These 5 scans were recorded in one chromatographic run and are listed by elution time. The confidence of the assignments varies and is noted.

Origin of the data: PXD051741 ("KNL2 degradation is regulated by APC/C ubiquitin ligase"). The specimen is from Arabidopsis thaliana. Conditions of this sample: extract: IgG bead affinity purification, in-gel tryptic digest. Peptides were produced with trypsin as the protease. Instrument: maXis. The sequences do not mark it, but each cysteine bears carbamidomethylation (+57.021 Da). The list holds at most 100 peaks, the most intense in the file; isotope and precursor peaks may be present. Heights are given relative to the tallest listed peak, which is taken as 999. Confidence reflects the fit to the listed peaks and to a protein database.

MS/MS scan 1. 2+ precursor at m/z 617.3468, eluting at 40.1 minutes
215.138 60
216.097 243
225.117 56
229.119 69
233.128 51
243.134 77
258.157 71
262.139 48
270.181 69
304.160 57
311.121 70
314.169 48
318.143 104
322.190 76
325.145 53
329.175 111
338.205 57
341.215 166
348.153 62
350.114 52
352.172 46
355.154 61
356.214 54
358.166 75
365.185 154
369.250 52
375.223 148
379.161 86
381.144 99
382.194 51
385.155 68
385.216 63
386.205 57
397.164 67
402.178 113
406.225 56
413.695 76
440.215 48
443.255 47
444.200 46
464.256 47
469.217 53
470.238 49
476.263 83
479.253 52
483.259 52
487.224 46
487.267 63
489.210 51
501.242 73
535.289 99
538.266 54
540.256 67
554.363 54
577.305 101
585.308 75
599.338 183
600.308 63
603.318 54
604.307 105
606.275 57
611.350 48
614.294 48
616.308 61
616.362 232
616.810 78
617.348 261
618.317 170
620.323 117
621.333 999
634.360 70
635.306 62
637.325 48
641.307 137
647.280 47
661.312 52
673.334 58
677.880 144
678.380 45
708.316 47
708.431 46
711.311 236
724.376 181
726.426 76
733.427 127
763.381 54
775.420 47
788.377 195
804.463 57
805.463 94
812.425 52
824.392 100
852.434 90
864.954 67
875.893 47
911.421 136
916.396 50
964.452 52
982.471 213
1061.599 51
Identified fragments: 365.185: y3, 464.256: y4, 483.259: b6-H2O, 535.289: y5, 617.348: parent++, 634.360: y6, 733.427: y7, 804.463: y8, 1061.599: y11
Leading candidate: TASGIAVVAVMSK
Probability correct: 90%
Theoretical neutral mass: 1232.6799 Da
Bond coverage: 7 of 12
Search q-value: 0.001
Observed mass: 1232.679 Da

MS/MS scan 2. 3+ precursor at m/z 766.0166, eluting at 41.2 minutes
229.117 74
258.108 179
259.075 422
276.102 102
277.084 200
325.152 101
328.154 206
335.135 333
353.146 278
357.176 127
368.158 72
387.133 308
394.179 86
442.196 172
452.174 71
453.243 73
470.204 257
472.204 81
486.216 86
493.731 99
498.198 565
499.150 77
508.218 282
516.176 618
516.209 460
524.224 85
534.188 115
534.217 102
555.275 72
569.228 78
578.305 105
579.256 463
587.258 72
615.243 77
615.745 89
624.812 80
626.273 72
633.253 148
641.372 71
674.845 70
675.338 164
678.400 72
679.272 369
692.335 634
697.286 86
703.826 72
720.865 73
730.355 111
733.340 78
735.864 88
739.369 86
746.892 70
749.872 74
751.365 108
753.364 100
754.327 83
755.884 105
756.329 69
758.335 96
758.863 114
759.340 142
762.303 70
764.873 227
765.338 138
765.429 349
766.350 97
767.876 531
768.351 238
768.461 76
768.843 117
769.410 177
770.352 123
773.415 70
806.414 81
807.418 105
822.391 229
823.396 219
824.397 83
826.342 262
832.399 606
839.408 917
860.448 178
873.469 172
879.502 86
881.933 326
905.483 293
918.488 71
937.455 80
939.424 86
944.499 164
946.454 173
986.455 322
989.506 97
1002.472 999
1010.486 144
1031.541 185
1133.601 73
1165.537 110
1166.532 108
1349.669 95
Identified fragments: 259.075: b2-H2O, 277.084: b2, 357.176: int(QEV), 387.133: b3-H2O, 453.243: y8++, 486.216: int(QEVE), 516.176: b4-H2O, 534.188: b4, 578.305: y5, 615.243: b5-H2O, 624.812: y11++, 633.253: b5, 675.338: y12++, 730.355: y13-H2O++, 739.369: y13++, 758.863: y14-H2O++, 762.303: b6, 767.876: y14++, 806.414: y7, 832.399: y15++, 881.933: y16++, 905.483: y8, 937.455: y17-H2O++, 946.454: y17++, 1010.486: y18++, 1133.601: y10, 1349.669: y12
Leading candidate: EM(ox)QEVEGQTDEVVLDHLHAT
Probability correct: 99%
Theoretical neutral mass: 2295.0325 Da
Bond coverage: 12 of 19
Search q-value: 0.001
Observed mass: 2295.028 Da
Specificity: one end was not made by the enzyme

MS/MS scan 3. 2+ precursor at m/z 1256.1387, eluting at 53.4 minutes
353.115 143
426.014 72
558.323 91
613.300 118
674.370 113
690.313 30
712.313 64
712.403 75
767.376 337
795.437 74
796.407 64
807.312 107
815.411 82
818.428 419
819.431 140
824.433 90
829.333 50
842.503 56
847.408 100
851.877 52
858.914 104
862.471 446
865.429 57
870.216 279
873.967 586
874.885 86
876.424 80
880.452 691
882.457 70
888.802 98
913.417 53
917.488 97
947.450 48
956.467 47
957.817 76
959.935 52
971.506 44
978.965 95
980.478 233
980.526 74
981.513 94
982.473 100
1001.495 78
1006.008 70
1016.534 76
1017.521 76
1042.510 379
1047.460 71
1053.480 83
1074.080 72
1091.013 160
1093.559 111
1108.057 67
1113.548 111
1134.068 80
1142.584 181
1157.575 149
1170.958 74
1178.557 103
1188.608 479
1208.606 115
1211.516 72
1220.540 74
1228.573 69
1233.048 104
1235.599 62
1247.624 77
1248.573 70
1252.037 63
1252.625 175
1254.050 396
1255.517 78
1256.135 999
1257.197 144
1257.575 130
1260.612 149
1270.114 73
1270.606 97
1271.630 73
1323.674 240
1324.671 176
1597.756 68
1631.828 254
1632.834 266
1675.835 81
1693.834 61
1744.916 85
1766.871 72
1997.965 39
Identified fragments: 767.376: b7, 818.428: y8, 819.431: y8 iso1, 880.452: b8, 917.488: y9, 1093.559: y21++, 1188.608: y12, 1235.599: b11-NH3, 1247.624: parent-NH3++, 1252.625: b11, 1256.135: parent++, 1323.674: b12, 1324.671: b12 iso1, 1631.828: y16, 1632.834: y16 iso1, 1675.835: b16-H2O, 1693.834: b16, 1744.916: y17
Leading candidate: (+26)-EGLQANQLPQFAPSSVPASSTVEK
Probability correct: 30%
Observed mass: 2510.263 Da

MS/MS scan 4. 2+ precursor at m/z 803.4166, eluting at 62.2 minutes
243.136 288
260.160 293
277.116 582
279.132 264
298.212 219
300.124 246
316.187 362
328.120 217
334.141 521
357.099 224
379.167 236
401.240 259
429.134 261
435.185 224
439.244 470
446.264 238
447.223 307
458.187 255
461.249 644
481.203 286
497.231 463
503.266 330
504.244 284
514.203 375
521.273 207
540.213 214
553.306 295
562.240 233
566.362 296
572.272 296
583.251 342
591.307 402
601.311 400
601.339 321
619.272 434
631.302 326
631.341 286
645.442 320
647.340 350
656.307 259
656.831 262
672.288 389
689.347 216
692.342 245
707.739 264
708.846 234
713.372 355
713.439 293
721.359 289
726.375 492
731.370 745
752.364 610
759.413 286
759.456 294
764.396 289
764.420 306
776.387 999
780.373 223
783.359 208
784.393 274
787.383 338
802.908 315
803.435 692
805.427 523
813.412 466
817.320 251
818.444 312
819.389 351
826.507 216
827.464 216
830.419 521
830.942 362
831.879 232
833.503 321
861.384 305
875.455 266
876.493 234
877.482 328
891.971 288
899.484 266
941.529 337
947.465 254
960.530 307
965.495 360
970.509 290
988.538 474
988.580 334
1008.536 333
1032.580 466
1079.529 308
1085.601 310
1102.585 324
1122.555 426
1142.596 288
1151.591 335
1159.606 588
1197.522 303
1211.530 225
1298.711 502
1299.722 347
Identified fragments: 334.141: b3, 447.223: b4, 461.249: y4, 504.244: b5, 647.340: y6, 731.370: b7, 776.387: y7, 813.412: b8-NH3, 875.455: y8, 988.538: y9, 1102.585: y10, 1159.606: y11
Leading candidate: (+26)-YGSLGNLVESVASQR
Probability correct: 85%
Theoretical neutral mass: 1604.8158 Da
Bond coverage: 8 of 14
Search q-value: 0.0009
Observed mass: 1604.819 Da

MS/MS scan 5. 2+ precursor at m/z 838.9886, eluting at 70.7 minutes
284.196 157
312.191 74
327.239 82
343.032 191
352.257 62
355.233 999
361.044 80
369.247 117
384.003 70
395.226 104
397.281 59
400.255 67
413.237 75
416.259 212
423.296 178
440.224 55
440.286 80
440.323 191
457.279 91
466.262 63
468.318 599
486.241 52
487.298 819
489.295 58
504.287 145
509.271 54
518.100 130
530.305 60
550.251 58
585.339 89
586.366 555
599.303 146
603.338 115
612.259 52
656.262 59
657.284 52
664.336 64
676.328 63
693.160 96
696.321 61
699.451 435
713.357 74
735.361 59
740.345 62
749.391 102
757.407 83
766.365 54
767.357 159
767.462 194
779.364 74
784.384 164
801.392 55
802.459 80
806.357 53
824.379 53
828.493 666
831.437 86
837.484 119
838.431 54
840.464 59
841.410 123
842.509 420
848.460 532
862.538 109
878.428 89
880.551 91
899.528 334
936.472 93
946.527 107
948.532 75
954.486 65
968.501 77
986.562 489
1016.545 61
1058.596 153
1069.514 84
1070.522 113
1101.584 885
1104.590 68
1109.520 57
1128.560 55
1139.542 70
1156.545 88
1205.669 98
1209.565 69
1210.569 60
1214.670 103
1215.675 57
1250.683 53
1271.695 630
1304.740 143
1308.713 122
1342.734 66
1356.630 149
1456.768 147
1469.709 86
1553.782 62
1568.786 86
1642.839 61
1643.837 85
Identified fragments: 355.233: y3-H2O, 603.338: b11++, 749.391: b7, 831.437: b8-NH3, 848.460: b8, 1058.596: b10, 1205.669: b11, 1304.740: b12
Leading candidate: VVIDHNAVPIFVQLL
Probability correct: 70%
Observed mass: 1675.963 Da